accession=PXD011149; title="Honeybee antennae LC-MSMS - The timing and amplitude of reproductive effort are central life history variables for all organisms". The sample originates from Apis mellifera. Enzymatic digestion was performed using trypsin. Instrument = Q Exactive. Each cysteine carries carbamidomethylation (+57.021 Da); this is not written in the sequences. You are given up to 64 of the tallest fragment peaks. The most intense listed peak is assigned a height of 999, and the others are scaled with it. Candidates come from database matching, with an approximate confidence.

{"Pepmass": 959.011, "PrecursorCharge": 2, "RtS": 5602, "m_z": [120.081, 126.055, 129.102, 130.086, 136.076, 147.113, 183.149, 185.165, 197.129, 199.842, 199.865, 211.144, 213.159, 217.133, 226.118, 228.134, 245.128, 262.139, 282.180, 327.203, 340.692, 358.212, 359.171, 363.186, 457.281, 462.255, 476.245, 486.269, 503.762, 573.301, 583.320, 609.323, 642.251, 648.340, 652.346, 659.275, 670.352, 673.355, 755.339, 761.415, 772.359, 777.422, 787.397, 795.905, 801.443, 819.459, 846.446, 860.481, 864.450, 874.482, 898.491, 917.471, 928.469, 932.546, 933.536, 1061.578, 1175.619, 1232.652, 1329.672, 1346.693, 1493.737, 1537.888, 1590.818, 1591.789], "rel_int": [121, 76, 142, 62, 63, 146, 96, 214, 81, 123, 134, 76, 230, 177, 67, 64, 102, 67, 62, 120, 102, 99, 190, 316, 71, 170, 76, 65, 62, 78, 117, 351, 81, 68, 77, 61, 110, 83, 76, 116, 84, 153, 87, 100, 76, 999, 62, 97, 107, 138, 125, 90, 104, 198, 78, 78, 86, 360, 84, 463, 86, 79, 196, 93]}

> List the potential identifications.
1) VLNPFNGNELPIFVTDK, secure

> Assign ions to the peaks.
y1+	147.113
y2+	262.139
y3+	363.186
y4+	462.255
y5+	609.323
y7+	819.459
y8+	932.546
y9+	1061.578
y10+	1175.619
y11+	1232.652
y12+	1346.693
y14+	1590.818
y14++	795.905
b2+	213.159
b3+	327.203
y1-H2O+	129.102
y1-NH3+	130.086
y7-H2O+	801.443
y12-NH3+	1329.672
y14-NH3++	787.397
a2+	185.165
int LP-CO	183.149
int LP	211.144
int PF-CO	217.133
int LN	228.134
int PF	245.128
int PIF	358.212
int NPF	359.171
int PIFV	457.281
int PFNGNE	659.275
int PIFVTD	673.355
F immonium	120.081